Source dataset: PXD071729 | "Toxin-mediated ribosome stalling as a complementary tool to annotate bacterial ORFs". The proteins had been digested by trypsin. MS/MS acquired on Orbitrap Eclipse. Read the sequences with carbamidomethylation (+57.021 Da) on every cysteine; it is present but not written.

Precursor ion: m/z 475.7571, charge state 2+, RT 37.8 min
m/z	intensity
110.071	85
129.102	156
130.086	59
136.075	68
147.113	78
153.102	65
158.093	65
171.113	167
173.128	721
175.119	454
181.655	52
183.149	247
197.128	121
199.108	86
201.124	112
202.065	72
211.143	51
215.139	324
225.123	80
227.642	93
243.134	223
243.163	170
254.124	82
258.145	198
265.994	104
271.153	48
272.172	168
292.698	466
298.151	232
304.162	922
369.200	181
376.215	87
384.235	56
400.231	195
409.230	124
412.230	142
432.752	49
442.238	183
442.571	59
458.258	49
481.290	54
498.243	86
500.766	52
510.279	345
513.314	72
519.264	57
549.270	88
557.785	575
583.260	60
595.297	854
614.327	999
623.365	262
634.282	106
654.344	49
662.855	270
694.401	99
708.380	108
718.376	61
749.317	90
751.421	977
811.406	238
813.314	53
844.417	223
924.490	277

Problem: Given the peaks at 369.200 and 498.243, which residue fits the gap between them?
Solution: The peaks are 129.043 apart, matching glutamate (E) with residue mass 129.043.

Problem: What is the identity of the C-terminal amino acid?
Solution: R, arginine.

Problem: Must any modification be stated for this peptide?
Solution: Negative.

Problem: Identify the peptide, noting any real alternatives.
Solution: ELIPEGHR (prob. 0.99)

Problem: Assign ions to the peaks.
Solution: 110.071 [imm H]; 158.093 [y1-NH3]; 175.119 [y1]; 215.139 [a2]; 225.123 [b2-H2O]; 243.134 [b2]; 298.151 [y5^2]; 369.200 [y3]; 498.243 [y4]; 595.297 [y5]; 708.380 [y6]
Looks chimeric with: SLGAITHPR, 2+, precursor 476.27. Ions: 201.124 [b2]; 258.145 [b3]; 272.172 [y2]; 409.230 [y3]; 510.279 [y4]; 623.365 [y5]; 694.401 [y6]; 751.421 [y7]